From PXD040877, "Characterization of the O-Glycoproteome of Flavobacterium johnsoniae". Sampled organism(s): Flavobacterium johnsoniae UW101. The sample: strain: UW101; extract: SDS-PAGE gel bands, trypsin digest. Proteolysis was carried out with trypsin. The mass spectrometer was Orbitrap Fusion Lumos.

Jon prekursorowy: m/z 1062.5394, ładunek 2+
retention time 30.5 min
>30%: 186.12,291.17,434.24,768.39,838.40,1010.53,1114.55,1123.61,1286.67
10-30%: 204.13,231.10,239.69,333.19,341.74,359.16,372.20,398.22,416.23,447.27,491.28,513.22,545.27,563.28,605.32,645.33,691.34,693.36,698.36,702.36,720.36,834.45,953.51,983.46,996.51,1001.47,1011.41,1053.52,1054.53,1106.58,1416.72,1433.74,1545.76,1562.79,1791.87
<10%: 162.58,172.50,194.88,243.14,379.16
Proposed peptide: FGKTEQFYLGGKYNTVSGK, very strong, 99%
Modifications: none | Cleavages seen: 13 of 18 | Protein's organism: Flavobacterium johnsoniae
Assignments: 186.12 -> y2-H2O, 204.13 -> y2, 231.10 -> internal TE, 243.14 -> internal GGK, 291.17 -> y3, 333.19 -> b3, 359.16 -> internal TEQ, 379.16 -> internal YNT, 416.23 -> b4-H2O, 434.24 -> b4, 491.28 -> y5, 545.27 -> b5-H2O, 563.28 -> b5, 605.32 -> y6, 691.34 -> b6, 768.39 -> y7, 838.40 -> b7, 953.51 -> y9, 983.46 -> b8-H2O, 1001.47 -> b8, 1010.53 -> y10, 1106.58 -> y11-NH3, 1114.55 -> b9, 1123.61 -> y11, 1286.67 -> y12, 1416.72 -> y13-NH3, 1433.74 -> y13